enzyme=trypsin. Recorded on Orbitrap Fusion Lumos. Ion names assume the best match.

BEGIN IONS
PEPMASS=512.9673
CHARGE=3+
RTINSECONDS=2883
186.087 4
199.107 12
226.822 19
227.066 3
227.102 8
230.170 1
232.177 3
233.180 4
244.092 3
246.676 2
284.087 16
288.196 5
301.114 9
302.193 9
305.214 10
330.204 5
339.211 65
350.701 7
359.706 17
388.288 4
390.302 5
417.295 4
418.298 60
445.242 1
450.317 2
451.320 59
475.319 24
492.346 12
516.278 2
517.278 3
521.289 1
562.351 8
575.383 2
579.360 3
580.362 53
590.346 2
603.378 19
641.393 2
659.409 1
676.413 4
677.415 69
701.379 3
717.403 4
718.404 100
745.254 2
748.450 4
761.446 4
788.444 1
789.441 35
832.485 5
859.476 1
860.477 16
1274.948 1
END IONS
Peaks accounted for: 451.320: y1 +K[TMTpro], 580.362: y2 +E, 677.415: y3 +P, 339.211: y3(2+), 748.450: y4 +A, 418.298: b1 +[TMTpro]-L, 475.319: b2 +G, 603.378: b3 +Q, 718.404: b4 +D, 789.441: b5 +A, 860.477: b6 +A, 562.351: y2-H2O, 659.409: y3-H2O, 330.204: y3-H2O(2+), 701.379: b4-NH3, 390.302: a1, 575.383: a3, 761.446: a5, 832.485: a6, 186.087: internal GQ, 199.107: internal PE-CO, 227.102: internal PE, 244.092: internal QD, 301.114: internal GQD, 305.214: tag ion
Peptide: [TMTpro]-LGQDAAPEK[TMTpro] 0.99
Formula: C55[13C]14H115N13[15N]4O21; Intensity explained: 81%; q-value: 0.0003; Stretches of unproven order: none